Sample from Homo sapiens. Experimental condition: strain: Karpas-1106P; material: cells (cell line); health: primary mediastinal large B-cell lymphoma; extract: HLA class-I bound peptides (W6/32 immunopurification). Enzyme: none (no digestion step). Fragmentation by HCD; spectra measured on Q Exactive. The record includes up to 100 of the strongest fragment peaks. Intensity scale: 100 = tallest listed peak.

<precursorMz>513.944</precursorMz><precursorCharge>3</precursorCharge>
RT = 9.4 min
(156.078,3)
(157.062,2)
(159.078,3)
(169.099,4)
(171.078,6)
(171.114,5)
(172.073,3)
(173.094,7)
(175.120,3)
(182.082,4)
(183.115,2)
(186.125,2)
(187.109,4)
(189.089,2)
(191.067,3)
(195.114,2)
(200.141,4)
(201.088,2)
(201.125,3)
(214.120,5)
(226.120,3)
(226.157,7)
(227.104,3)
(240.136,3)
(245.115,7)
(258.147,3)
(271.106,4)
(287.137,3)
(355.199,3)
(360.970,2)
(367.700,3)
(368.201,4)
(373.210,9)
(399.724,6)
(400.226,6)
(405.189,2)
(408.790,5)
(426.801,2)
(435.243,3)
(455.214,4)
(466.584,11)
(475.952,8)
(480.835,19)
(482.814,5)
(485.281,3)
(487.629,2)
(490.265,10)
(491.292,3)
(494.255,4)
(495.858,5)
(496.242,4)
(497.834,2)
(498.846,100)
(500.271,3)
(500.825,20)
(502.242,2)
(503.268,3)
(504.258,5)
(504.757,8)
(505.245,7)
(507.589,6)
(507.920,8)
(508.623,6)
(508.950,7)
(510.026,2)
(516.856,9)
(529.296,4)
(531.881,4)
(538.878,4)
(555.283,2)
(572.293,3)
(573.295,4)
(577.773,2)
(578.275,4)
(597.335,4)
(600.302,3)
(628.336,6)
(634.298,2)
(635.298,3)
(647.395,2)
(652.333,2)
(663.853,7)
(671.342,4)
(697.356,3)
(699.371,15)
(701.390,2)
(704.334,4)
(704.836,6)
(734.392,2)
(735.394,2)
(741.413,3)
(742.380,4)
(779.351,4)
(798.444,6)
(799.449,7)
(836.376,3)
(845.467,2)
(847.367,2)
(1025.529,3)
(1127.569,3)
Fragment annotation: y3+ 373.210 | y3++ 187.109 | y5+ 573.295 | y6+ 701.390 | y7+ 798.444 | y7++ 399.724 | y8++ 435.243 | y10+ 1127.569 | y11++ 628.336 | y12++ 663.853 | y13++ 699.371 | y13+++ 466.584 | y14+++ 490.265 | b3+ 214.120 | b7+ 671.342 | b8+ 742.380 | b14++ 697.356 | y2-H2O+ 258.147 | y3-H2O+ 355.199 | y5-H2O+ 555.283 | a3+ 186.125
Leading candidate: AAAAKEEAPKAEPEK (99%)
Mods: none | Formula: C66H110N18O24 | Monoisotopic mass: 1538.7940 Da | Matched intensity: 20% | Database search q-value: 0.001